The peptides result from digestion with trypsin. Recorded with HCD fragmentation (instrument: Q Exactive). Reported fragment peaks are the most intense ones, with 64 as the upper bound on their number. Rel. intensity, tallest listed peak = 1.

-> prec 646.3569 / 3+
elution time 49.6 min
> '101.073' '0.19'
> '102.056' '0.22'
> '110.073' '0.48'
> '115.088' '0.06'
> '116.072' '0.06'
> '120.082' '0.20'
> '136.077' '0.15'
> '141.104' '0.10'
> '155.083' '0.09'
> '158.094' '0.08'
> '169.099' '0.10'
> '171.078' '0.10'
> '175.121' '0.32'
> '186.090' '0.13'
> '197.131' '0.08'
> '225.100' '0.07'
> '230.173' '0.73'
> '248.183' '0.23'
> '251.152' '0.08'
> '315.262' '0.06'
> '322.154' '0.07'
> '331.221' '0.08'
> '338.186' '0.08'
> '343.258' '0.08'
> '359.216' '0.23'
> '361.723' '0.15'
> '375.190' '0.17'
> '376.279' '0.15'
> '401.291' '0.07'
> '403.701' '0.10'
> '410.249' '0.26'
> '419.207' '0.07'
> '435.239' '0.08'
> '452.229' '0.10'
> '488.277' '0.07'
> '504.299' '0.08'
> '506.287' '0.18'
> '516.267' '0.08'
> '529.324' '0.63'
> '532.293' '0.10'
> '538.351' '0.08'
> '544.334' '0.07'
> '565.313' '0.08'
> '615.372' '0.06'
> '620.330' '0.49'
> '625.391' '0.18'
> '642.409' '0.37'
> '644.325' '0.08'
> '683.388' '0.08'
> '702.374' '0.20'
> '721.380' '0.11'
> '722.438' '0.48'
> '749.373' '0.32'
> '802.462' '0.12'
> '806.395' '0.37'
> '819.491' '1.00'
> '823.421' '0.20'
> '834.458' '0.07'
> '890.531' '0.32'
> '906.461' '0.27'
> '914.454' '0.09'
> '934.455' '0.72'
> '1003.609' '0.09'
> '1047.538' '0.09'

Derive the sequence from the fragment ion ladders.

In neutral form, the 3+ precursor at m/z 646.3569 has a mass of 1936.049 Da.

y-ion ladder, read starting at the C-terminus, from H2O plus a proton (19.018):
y1 175.121: +156.103 = R
y3 401.291: +226.170 = a mass that would fit L/I + L/I
y4 538.351: +137.060 = H
y6 722.438: +184.087 = a gap consistent with P + S
y7 819.491: +97.053 = P
y8 890.531: +71.040 = A
y9 1003.609: +113.078 = L/I
MH+ minus the last y ion: 933.45 = a gap (residues unknown)

The b series goes from the N-terminus, and its starting value is a proton (1.007):
b1 359.216: +358.209 = E with the terminal +229.16
b2 506.287: +147.071 = F
b3 620.330: +114.043 = N
b4 749.373: +129.043 = E
b5 806.395: +57.022 = G
b6 934.455: +128.060 = Q
b7 1047.538: +113.083 = L/I

Partial sequence: [+229.1629]-EFNEGQLAP<gap 184.087>H<gap 226.170>R. L is written for L/I.

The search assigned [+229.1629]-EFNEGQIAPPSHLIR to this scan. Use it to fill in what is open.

PS weighs 184.085, for the gap of 184.087.
LI weighs 226.168, for the gap of 226.170.
The peptide's calculated mass is 1936.037 Da.

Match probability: 0.99
Ion assignments:
| m/z | ion |
|---|---|
| 101.073 | immonium Q |
| 102.056 | immonium E |
| 110.073 | immonium H |
| 120.082 | immonium F |
| 141.104 | internal AP-CO |
| 158.094 | y1-NH3 |
| 169.099 | internal AP |
| 175.121 | y1 |
| 186.090 | internal GQ |
| 225.100 | internal SH |
| 230.173 | intact tag |
| 251.152 | internal HL |
| 322.154 | internal PSH |
| 331.221 | a1 |
| 338.186 | internal SHL |
| 359.216 | b1 |
| 361.723 | y6(2+) |
| 401.291 | y3 |
| 410.249 | y7(2+) |
| 419.207 | internal PPSH |
| 435.239 | internal PSHL |
| 488.277 | b2-H2O |
| 506.287 | b2 |
| 532.293 | internal PPSHL |
| 538.351 | y4 |
| 620.330 | b3 |
| 721.380 | a4 |
| 722.438 | y6 |
| 749.373 | b4 |
| 802.462 | y7-NH3 |
| 806.395 | b5 |
| 819.491 | y7 |
| 890.531 | y8 |
| 906.461 | a6 |
| 934.455 | b6 |
| 1003.609 | y9 |
| 1047.538 | b7 |